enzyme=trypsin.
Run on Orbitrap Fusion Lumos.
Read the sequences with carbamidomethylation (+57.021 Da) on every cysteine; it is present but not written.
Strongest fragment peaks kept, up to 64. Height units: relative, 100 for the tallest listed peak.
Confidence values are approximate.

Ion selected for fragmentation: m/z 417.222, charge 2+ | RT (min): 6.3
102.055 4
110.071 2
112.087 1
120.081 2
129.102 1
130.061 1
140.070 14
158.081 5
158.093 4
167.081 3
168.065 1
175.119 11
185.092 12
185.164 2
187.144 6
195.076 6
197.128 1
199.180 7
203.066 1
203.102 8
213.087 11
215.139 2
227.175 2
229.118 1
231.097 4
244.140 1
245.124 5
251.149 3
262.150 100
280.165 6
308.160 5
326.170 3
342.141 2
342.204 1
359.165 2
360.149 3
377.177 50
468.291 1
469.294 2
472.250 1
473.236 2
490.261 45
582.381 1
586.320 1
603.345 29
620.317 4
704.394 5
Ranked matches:
  ETLLDSR (confidence 99%)
Chemical formula: C34H60N10O14; Matched intensity: 81%; Bonds covered: 6 of 6; Precursor neutral mass: 832.429 Da; Order not shown by the fragments: none
Explained peaks: 175.119 (y1) | 262.150 (y2) | 377.177 (y3) | 490.261 (y4) | 603.345 (y5) | 704.394 (y6) | 231.097 (b2) | 158.093 (y1-NH3) | 244.140 (y2-H2O) | 245.124 (y2-NH3) | 359.165 (y3-H2O) | 360.149 (y3-NH3) | 472.250 (y4-H2O) | 473.236 (y4-NH3) | 586.320 (y5-NH3) | 213.087 (b2-H2O) | 326.170 (b3-H2O) | 102.055 (a1) | 203.102 (a2) | 187.144 (internal-TL-CO) | 197.128 (internal-TL-H2O) | 199.180 (internal-LL-CO) | 203.066 (internal-DS) | 215.139 (internal-TL) | 227.175 (internal-LL) | 229.118 (internal-LD) | 342.204 (internal-LLD) | 112.087 (immonium R-NH3)